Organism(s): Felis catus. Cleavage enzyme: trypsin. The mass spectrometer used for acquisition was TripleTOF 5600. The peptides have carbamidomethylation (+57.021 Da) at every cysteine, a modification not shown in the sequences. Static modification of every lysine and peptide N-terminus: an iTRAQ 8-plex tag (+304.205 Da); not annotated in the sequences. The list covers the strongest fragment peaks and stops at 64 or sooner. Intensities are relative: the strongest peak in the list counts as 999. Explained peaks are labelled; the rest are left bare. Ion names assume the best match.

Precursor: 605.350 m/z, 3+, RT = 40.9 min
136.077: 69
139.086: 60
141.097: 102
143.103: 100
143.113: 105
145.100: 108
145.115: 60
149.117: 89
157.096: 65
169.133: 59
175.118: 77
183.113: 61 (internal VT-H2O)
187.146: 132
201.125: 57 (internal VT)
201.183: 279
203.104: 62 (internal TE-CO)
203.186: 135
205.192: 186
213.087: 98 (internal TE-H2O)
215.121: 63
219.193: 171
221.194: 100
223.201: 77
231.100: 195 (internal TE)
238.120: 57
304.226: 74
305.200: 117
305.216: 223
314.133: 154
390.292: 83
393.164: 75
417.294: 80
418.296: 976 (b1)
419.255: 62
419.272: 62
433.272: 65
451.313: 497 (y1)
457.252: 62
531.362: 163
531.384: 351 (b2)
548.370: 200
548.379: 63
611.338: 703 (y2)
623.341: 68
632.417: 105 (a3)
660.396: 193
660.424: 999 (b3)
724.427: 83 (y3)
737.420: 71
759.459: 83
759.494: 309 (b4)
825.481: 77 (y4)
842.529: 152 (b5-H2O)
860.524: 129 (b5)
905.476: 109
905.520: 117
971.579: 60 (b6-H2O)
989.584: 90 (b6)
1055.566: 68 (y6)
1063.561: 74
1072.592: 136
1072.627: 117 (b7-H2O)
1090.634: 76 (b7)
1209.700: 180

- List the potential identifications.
  LIEVTETICK (prob. 99%)

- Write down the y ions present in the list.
  y1, y2, y3, y4 and y6.

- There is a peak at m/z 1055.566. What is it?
  The identity of the m/z 1055.566 peak is y6: the last 6 residues (TETICK), charge 1+.